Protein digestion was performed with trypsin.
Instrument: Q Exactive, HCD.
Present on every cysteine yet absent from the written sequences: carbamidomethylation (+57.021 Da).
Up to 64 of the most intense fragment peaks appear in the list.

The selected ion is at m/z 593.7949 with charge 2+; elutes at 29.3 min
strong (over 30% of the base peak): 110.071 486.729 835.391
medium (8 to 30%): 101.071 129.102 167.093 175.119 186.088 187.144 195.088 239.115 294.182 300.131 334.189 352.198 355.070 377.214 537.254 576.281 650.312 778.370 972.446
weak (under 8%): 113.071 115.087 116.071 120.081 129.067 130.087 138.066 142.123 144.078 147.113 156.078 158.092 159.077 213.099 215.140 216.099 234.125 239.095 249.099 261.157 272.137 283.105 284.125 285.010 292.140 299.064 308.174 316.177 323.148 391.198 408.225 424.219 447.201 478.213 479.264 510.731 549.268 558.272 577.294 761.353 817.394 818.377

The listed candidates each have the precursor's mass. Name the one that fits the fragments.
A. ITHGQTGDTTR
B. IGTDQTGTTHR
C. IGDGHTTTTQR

Result: A, ITHGQTGDTTR.

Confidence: near certain
Interpreted peaks: 101.071 = Imm-Q, 110.071 = Imm-H, 158.092 = y1-17, 159.077 = internal-TG, 167.093 = internal-HG-28, 175.119 = y1, 186.088 = internal-GQ, 187.144 = a2, 195.088 = internal-HG, 215.140 = b2, 239.115 = internal-TH, 323.148 = internal-HGQ, 334.189 = b3-18, 352.198 = b3, 377.214 = y3, 478.213 = y9-17^2+, 486.729 = y9^2+, 537.254 = y10^2+, 549.268 = y5, 650.312 = y6, 778.370 = y7, 835.391 = y8, 972.446 = y9